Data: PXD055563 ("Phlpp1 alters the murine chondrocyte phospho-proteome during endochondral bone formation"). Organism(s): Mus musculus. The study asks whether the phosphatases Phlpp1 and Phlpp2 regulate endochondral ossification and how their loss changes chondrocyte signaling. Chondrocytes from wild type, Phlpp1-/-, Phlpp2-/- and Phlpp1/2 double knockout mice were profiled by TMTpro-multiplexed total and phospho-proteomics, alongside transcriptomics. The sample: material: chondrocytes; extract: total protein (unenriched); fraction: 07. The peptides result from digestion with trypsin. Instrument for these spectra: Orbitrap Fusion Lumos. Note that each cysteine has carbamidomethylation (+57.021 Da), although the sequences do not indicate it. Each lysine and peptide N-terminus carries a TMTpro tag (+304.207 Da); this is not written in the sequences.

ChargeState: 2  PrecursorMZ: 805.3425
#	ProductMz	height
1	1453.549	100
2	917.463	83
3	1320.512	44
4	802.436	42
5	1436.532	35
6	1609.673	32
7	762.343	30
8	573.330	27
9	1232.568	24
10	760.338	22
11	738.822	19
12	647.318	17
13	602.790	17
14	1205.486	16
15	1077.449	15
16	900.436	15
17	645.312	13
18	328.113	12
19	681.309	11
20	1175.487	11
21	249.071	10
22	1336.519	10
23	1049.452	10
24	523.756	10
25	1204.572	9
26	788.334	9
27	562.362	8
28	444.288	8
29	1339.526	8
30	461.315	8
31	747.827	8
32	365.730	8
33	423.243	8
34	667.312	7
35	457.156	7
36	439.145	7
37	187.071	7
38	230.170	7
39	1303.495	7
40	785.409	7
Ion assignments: y2+ (249.071), b1+ (461.315), b4+ (802.436), b5+ (917.463), b6++ (523.756), b8+ (1232.568), b9++ (681.309), b10++ (738.822), b2-NH3+ (573.330), b4-NH3+ (785.409), b5-NH3+ (900.436), a2+ (562.362), a8+ (1204.572), precursor+ (1609.673), int(PDD) (328.113), int(EPDD) (457.156)
First choice: REPDDEGEEDD
Match confidence: 0.99
Mods: only the fixed ones; Chemical formula: C57[13C]7H97N15[15N]2O31; Matched intensity: 43%; Backbone bonds with an ion: 7 of 10; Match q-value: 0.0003; Protein: Acidic leucine-rich nuclear phosphoprotein 32 family member A (Anp32a, O35381); Residues: 237-247; Species: Mus musculus; Observed mass: 1608.670 Da; Residues whose order the peaks leave open: E2-D4, G7-E8